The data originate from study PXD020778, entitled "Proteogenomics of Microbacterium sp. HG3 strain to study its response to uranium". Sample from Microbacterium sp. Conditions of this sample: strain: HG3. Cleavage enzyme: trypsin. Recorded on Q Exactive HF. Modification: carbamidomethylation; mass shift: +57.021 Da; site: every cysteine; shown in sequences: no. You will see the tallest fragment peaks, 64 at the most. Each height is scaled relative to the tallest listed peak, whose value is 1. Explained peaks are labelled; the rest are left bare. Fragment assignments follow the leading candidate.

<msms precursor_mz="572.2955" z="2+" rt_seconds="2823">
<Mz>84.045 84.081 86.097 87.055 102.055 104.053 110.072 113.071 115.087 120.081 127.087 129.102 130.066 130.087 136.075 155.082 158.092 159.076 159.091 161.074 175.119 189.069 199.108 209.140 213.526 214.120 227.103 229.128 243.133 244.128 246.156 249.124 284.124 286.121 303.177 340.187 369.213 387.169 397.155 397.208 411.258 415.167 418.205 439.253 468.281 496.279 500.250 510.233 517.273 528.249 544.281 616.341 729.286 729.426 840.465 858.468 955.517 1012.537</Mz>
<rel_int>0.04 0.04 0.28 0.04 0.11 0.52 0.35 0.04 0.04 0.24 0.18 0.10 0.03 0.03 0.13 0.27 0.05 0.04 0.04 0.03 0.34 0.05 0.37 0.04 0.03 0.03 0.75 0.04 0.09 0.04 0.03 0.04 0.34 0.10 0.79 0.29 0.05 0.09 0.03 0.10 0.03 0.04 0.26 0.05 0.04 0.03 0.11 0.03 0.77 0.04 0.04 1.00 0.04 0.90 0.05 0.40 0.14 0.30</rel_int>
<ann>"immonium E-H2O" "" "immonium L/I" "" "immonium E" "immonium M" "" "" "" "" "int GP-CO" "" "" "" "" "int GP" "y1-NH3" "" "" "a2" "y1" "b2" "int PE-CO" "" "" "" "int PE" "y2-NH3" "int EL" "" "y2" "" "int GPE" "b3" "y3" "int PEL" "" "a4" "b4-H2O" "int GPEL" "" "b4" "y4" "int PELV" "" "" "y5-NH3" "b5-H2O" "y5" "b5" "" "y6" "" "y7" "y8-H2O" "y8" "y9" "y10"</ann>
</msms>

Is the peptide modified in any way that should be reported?
No, there is none to report.

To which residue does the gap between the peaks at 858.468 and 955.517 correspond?
The distance between the peaks is 97.049, which fits the residue mass of proline (P), 97.053.

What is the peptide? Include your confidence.
1. MGPELVVDGAR (confidence 0.99)